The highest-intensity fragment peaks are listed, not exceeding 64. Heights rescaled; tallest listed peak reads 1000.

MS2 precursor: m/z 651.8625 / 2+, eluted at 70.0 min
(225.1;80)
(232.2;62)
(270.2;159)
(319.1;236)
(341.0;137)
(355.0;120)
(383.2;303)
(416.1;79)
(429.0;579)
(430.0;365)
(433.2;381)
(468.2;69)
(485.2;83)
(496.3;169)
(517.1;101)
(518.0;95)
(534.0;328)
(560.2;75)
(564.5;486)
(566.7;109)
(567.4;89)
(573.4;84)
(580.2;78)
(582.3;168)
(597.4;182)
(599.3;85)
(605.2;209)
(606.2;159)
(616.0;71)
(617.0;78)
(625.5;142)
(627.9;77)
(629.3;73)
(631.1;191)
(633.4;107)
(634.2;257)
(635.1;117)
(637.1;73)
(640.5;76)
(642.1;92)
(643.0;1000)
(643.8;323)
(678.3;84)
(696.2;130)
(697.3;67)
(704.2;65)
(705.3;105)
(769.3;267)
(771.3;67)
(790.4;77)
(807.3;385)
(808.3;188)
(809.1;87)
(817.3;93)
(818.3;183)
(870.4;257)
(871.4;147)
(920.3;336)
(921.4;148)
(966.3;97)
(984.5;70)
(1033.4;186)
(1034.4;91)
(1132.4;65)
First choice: AVVIIC(cam)LTNSGR (secure)
Modifications: carbamidomethylation on C6; Chemical formula: C55H99N17O17S; Precursor error: -1.6 ppm; Share of listed intensity explained: 49%; Bonds covered: 8 of 11; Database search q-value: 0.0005; Measured neutral mass: 1301.710 Da
Assigned peaks:
y2	232.2
y3	319.1
y4	433.2
y5	534.0
y7	807.3
y8	920.3
y9	1033.4
y10	1132.4
y10++	566.7
b3	270.2
b4	383.2
b5	496.3
b7	769.3
b8	870.4
b9	984.5
y4-NH3	416.1
y6-H2O	629.3
y7-NH3	790.4
b9-H2O	966.3
a5	468.2
y5-NH3 or y9++	517.1
precursor-H2O++	643.0
y7 M+1	808.3
b8 M+1	871.4
y8 M+1	921.4
y9 M+1	1034.4

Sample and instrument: Organism(s): Pieris rapae rapae. Sample details: health: wild-caught adult male. Enzyme used for proteolysis: trypsin. Mass spectrometer Orbitrap Fusion Lumos, fragmentation CID. Fragment m/z values are accurate only to about 0.5.